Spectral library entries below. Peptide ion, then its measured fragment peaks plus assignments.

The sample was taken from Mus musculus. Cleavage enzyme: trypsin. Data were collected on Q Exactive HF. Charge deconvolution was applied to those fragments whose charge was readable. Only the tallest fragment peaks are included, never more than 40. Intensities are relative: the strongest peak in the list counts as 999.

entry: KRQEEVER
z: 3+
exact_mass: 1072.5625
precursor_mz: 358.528
peak_list:
  158.093: 53  # y1-NH3
  175.119: 367  # y1
  183.113: 35
  184.624: 86
  185.104: 43
  198.622: 42  # b3-NH3++
  209.129: 34
  249.145: 264
  251.151: 78
  268.178: 193  # b2-NH3
  269.125: 34
  285.203: 21  # b2
  286.151: 115  # y2-H2O
  287.136: 36  # y2-NH3
  323.019: 86
  336.178: 26  # b5++
  341.175: 46
  342.708: 20
  371.714: 43
  396.235: 69  # b3-NH3
  403.231: 586  # y3
  442.203: 24
  455.725: 54
  464.237: 129  # y7-H2O++
  514.263: 185  # y4-H2O
  525.279: 330  # b4-NH3
  532.274: 252  # y4
  542.302: 27  # b4
  543.255: 76  # int(RQEE)
  607.317: 456
  625.297: 23
  626.327: 55
  654.322: 366  # b5-NH3
  771.365: 29  # y6-H2O
  772.357: 29
  928.457: 139  # y7-NH3
  945.477: 710  # y7
  1038.534: 402
  1056.546: 999
  1073.571: 585  # prec
Estimated confidence: 0.99